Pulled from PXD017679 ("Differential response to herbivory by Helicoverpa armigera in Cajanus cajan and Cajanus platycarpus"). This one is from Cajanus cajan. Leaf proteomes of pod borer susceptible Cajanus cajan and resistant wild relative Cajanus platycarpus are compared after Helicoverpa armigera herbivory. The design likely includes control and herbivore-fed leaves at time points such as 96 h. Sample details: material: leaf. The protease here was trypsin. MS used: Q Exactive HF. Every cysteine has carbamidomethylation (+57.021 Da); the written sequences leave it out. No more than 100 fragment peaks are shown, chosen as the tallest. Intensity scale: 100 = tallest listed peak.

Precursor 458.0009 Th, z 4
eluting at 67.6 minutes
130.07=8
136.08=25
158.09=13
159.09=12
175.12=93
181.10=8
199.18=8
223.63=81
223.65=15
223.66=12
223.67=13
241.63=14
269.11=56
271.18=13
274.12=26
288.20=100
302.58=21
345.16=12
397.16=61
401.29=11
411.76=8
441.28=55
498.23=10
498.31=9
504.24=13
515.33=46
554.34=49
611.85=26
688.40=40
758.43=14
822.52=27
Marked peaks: 175.12 (y1), 288.20 (y2), 401.29 (y3), 515.33 (y4), 822.52 (y7), 411.76 (y7++), 554.34 (y9++), 611.85 (y10++), 269.11 (b2), 397.16 (b3), 504.24 (b8++), 158.09 (y1-NH3), 271.18 (y2-NH3), 498.31 (y4-NH3), 498.23 (internal PDER)
Rank 1: MHQIPDERPPINLLR
Confidence in the match: 0.99
Runners-up: none in contention
Formula: C80H133N25O22S
Precursor mass error: -1.8 ppm
Matched intensity: 60%
Bonds covered: 9 of 14
Protein match: Brefeldin A-inhibited guanine nucleotide-exchange protein 2 (KK1_004057, A0A151SSQ0)
Protein positions: 1598-1612
Measured neutral mass: 1827.974 Da